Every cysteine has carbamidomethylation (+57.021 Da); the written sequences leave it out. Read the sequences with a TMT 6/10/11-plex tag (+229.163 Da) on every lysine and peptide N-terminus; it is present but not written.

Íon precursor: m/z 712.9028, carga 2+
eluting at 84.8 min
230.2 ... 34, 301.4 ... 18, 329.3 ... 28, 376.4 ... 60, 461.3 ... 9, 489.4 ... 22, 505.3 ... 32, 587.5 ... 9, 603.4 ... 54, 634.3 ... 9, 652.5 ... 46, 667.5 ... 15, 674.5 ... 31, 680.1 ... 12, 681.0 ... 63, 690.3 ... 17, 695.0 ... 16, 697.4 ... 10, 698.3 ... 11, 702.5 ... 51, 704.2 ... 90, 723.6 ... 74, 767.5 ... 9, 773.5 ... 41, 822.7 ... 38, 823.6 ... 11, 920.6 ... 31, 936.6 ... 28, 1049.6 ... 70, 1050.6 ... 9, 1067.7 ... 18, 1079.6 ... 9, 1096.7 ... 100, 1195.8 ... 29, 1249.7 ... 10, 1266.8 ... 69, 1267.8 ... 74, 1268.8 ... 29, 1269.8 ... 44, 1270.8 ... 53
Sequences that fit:
1. VCNVAFEK (prob. 99%)
Calculated mass: 1423.7899 Da
Precursor mass error: +0.8 ppm
Share of listed intensity explained: 59%
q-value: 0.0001
From protein: Protein phosphatase 1 regulatory subunit 3D (PPP1R3D, O95685)
Protein positions: 195-202
Residues whose order the peaks leave open: none
Matched peaks: a1 at 301.4; b1 at 329.3; y1 at 376.4; a2 at 461.3; b2 at 489.4; y2 at 505.3; b3 at 603.4; y3 at 652.5; b4 at 702.5; prec-H2O 2+ at 704.2; y4 at 723.6; b5 at 773.5; y5 at 822.7; y5 iso1 at 823.6; b6 at 920.6; y6 at 936.6; b7 at 1049.6; b7 iso1 at 1050.6; y7-NH3 at 1079.6; y7 at 1096.7

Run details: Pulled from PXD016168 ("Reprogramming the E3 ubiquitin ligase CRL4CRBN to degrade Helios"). The sample was prepared from Homo sapiens. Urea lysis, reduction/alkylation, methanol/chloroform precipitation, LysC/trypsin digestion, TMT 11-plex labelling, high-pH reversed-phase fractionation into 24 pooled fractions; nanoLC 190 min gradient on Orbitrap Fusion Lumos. Digestion of the proteins employed trypsin. Acquisition details: instrument Orbitrap Fusion Lumos, fragmentation CID. Low-resolution MS/MS; allow 0.5 m/z on fragment masses.